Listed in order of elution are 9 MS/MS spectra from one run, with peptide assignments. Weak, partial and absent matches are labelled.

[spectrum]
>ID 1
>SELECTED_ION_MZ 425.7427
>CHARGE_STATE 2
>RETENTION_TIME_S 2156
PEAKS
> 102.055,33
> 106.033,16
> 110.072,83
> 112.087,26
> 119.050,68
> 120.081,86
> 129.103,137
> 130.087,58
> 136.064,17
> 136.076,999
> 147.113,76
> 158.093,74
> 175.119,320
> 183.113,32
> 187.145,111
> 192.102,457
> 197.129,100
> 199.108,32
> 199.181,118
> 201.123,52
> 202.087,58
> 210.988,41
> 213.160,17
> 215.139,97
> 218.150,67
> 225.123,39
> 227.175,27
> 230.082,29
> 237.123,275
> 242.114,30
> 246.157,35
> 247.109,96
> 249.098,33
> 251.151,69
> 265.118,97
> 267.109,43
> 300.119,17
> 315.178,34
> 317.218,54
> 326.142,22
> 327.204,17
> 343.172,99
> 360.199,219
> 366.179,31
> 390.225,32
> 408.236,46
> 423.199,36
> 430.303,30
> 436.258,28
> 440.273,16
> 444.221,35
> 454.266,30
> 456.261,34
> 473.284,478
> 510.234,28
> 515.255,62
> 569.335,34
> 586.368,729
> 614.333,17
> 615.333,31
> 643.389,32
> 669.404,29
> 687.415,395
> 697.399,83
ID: YTIINAR (confident, 98%)
Chemical formula: C38H63N11O11
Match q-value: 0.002
Protein's organism: Clostridioides difficile
Order not fixed by the main ion series: none
Labelled peaks:
Imm-R-NH3 112.09
Imm-Y 136.08
y1-NH3 158.09
y1 175.12
int TI-CO 187.15
int TI-H2O 197.13
int II-CO 199.18
int TI 215.14
int II 227.18
a2 237.12
y2 246.16
b2-H2O 247.11
b2 265.12
y3-NH3 343.17
y3 360.20
y4-NH3 456.26
y4 473.28
y5-NH3 569.34
y5 586.37
y6-H2O 669.40
y6 687.42

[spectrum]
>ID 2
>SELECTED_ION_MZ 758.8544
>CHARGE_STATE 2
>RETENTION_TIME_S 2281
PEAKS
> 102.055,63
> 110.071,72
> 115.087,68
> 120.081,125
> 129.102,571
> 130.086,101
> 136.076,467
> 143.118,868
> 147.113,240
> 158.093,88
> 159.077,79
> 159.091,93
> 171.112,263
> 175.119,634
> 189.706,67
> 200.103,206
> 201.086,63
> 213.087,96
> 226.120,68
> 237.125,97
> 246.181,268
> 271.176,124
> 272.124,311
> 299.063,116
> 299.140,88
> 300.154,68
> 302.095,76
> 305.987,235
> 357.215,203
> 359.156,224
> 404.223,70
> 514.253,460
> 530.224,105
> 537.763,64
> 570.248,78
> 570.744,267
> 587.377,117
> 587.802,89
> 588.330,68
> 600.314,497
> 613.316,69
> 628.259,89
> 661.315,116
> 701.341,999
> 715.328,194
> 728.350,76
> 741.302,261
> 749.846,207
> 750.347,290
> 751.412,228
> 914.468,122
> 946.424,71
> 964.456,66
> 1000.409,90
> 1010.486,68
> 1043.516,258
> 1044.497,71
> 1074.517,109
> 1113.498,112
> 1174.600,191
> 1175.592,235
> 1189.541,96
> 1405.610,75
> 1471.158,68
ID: DSDREYYALTQR (confident, 98%)
Chemical formula: C64H97N19O24
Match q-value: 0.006
Protein's organism: Clostridioides difficile
Order not fixed by the main ion series: S2-D3, Y7-A8, T10-Q11
Labelled peaks:
Imm-E 102.06
Imm-Y 136.08
y1-NH3 158.09
y1 175.12
y3 404.22
y9^2 600.31
y11^2 701.34
precursor-H2O^2 749.85
precursor-NH3^2 750.35
y6 751.41
y7 914.47
b8 1000.41
y8 1043.52
b9 1113.50

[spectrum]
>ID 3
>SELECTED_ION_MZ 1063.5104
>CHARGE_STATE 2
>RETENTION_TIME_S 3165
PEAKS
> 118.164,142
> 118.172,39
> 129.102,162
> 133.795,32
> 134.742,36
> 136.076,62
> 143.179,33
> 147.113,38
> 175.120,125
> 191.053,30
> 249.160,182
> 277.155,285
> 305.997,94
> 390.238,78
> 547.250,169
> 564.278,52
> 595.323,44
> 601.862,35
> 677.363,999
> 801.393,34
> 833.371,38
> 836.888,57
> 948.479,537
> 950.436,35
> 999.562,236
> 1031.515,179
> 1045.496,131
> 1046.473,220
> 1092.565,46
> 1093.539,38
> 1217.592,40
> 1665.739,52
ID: not identified

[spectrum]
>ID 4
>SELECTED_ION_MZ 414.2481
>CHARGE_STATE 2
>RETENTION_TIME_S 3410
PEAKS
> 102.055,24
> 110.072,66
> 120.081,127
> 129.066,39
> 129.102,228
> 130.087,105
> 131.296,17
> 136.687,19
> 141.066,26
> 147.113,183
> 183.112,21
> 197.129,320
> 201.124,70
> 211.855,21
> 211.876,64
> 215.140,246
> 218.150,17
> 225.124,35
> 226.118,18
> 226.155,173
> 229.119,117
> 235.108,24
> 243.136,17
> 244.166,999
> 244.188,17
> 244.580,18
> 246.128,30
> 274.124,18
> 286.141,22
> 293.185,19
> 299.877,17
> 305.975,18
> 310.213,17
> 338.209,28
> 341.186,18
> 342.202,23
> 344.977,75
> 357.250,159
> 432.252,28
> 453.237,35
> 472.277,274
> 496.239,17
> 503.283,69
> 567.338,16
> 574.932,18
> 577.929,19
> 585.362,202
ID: ELIDIPK (probable, 85%) or something else (unlikely, 15%)
Chemical formula: C38H66N8O12
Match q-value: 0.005
Protein's organism: Clostridioides difficile
Order not fixed by the main ion series: E1-L2
Labelled peaks:
a1 102.06
y1-H2O 129.10
y1-NH3 130.09
y1 147.11
int ID-CO 201.12
a2 215.14
b2-H2O 225.12
y2-H2O 226.16
int ID 229.12
b2 243.14
y2 244.17
y5^2 293.19
b3-H2O 338.21
int LID 342.20
y3 357.25
b4-H2O 453.24
y4 472.28
y5 585.36

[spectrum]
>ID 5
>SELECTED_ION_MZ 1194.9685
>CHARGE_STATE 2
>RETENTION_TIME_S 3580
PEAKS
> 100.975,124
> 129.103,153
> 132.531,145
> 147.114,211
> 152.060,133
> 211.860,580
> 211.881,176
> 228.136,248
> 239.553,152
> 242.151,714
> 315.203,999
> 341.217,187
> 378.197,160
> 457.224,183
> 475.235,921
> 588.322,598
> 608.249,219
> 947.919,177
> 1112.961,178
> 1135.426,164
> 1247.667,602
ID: no peptide assigned

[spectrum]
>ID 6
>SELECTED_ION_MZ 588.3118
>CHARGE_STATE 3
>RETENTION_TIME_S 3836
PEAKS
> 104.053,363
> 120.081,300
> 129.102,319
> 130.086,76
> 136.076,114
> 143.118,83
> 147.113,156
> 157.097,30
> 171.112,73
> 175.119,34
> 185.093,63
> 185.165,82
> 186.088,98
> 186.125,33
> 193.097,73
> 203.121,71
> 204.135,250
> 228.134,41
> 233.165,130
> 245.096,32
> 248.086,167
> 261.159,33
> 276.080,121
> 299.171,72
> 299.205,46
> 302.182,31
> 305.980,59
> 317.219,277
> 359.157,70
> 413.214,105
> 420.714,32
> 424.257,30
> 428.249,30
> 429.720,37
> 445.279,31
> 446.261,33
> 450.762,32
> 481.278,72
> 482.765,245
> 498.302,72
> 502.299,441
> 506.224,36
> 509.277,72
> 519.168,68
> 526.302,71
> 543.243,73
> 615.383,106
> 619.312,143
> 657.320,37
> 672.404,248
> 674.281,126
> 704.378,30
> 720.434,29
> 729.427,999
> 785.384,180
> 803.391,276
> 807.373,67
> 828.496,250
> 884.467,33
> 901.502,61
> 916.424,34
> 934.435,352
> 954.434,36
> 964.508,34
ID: none found

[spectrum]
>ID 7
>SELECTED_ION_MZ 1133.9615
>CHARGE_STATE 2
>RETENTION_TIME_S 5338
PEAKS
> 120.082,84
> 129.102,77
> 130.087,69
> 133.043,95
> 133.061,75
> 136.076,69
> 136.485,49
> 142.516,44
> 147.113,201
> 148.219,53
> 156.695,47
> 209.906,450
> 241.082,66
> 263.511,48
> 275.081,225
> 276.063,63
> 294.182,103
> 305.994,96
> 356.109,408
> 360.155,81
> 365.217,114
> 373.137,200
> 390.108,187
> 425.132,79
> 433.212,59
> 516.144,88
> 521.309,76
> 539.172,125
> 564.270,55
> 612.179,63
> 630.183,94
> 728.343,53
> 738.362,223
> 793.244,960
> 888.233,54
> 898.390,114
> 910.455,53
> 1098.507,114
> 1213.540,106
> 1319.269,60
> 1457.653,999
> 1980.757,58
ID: QEDC[Carbamidomethyl]NYPFDSLC[Carbamidomethyl]GC[Carbamidomethyl]GVAFK (confident, 99%)
Chemical formula: C96H139N25O33S3
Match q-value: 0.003
Protein's organism: Clostridioides difficile
Order not fixed by the main ion series: Q1-D3, C4-Y6, P7-F8, S10-L11, G13-C14, G15-V16
Labelled peaks:
Imm-F 120.08
y1-H2O 129.10
y1-NH3 130.09
Imm-C(cam) 133.04
Imm-Y 136.08
y1 147.11
b2-NH3 241.08
int C[Carbamidomethyl]N 275.08
int DC[Carbamidomethyl] 276.06
y2 294.18
b3-NH3 356.11
int PFD 360.16
y3 365.22
b3 373.14
int DC[Carbamidomethyl]N 390.11
b4-NH3 516.14
y5 521.31
b5-NH3 630.18
y7 738.36
b6-NH3 793.24
y8 898.39
y10 1098.51
y11 1213.54
y13 1457.65

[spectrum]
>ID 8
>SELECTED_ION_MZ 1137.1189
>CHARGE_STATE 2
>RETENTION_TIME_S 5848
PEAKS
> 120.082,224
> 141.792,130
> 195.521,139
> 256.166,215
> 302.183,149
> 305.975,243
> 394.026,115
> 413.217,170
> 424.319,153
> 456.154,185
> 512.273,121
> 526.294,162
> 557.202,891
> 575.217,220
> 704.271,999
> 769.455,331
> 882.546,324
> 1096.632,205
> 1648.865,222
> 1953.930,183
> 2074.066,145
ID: IGNQIVNFYQVDLPGVIEVR (probable, 90%)
Chemical formula: C104H165N27O30
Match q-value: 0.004
Protein's organism: Clostridioides difficile
Order not fixed by the main ion series: I1-Q4, N7-Q10, V11-D12, P14-R20
Labelled peaks:
Imm-F 120.08
b4 413.22
b5 526.29
y7 769.46
y8 882.55
y10 1096.63
y14 1648.87

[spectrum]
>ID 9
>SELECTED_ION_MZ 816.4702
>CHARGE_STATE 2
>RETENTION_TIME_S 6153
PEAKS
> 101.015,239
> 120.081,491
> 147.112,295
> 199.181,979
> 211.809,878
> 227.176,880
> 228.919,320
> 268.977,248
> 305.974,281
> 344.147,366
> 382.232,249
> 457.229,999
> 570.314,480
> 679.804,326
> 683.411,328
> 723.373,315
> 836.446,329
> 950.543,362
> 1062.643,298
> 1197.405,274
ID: LIDDILLLSFVENK (probable, 85%) or something else (unlikely, 15%)
Chemical formula: C76H126N16O23
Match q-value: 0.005
Protein's organism: Clostridioides difficile
Order not fixed by the main ion series: S9-N13
Labelled peaks:
Imm-F 120.08
y1 147.11
a2 199.18
b2 227.18
int IDD 344.15
b4 457.23
b5 570.31
b6 683.41
y6 723.37
y7 836.45

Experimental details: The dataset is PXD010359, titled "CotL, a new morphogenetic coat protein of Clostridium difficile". The analysed material came from Clostridioides difficile 630. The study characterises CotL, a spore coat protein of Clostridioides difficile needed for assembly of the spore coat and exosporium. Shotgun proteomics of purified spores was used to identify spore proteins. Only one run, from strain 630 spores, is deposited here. Proteins were proteolysed with trypsin. MS instrument: Q Exactive HF | fragmentation: HCD.